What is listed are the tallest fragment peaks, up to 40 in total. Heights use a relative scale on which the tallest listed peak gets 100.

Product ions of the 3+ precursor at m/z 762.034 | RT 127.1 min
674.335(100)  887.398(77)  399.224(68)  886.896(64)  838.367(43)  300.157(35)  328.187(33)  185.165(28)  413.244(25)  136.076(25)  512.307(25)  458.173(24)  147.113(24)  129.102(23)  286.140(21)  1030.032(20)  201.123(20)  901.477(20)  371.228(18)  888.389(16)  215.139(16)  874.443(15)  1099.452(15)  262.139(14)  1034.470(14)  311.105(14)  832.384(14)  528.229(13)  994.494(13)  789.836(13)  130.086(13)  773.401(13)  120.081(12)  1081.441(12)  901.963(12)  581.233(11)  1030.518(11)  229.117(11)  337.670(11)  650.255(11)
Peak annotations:
y1 +K: 147.113
y2 +D: 262.139
y6: 674.335
y6²⁺: 337.670
y7 +V: 773.401
y8 +T: 874.443
y9 +C(+57.02): 1034.470
y14²⁺: 789.836
y15²⁺ +P: 838.367
y16²⁺ +P: 886.896
b3 +IVD: 328.187
b4 +A: 399.224
b5 +L: 512.307
y1-H2O: 129.102
y1-NH3: 130.086
a2: 185.165
a4: 371.228
int TV: 201.123
int VDA: 286.140
int DAL: 300.157
int PTDVD: 528.229
y16²⁺+i: 887.398
Potential peptides:
1) IVDALPPPC(+57.02)ESAC(+57.02)TVPTDVDK - 99%
Monoisotopic mass: 2283.0763 Da
Explained intensity: 71%
Observed mass: 2283.080 Da

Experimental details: Sample species: Homo sapiens. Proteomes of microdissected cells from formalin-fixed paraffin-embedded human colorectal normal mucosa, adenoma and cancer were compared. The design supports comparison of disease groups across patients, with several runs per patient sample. Conditions of this sample: material: colorectal tissue, microdissected cells (FFPE); clinical group: adenoma. Fragmentation used: HCD.